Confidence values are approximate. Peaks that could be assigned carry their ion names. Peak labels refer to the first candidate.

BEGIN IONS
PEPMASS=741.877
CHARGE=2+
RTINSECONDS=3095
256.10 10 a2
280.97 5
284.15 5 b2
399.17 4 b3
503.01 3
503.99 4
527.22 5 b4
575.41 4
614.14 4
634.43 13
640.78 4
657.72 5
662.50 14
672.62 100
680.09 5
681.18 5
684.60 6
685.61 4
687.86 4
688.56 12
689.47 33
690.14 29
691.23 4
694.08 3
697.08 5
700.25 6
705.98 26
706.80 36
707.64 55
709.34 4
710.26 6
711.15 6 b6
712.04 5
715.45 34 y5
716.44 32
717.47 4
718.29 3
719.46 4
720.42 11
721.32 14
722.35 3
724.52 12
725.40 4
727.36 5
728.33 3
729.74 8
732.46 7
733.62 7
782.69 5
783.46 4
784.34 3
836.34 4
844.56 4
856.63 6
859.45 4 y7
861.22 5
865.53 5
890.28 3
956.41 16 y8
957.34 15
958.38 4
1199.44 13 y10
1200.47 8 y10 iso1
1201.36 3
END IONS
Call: [Carbamidomethyl]-LLDQPSGLYEYK (doubtful)
Observed mass: 1481.739 Da

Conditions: Conditions of this sample: material: liver. Digestion of the proteins employed trypsin. The peptide ions were fragmented by CID. Expect fragment mass errors of up to 0.5 m/z.